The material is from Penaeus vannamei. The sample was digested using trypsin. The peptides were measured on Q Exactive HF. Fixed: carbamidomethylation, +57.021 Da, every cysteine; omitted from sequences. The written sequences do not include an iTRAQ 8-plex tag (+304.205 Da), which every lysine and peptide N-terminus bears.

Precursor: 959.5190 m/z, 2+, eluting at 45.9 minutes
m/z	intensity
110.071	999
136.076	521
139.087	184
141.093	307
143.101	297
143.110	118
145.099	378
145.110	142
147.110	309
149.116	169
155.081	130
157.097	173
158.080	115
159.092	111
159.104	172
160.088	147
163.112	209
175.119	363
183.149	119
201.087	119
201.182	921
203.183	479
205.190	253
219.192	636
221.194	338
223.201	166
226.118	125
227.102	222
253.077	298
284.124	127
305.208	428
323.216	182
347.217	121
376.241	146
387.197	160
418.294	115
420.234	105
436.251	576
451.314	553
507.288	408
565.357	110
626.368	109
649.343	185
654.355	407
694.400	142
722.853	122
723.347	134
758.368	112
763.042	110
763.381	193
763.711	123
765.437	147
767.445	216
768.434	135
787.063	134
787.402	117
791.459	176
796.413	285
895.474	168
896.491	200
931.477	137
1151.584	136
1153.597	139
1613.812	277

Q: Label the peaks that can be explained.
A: b1+ 436.251, y1+ 451.314, b2+ 507.288, a3+ 626.368, b3+ 654.355, y3+ 694.400, y4+ 765.437, b4+ 767.445, b5+ 896.491, y7+ 1151.584, b7+ 1153.597

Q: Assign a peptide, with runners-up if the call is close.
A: MAFIEQEANEK
Confidence in the match: 0.99

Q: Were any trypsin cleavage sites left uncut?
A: No missed sites.

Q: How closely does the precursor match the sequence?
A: The theoretical value, m/z 959.5136, yields a relative error of +5.6 ppm.

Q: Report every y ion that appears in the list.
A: y1, y3, y4 and y7.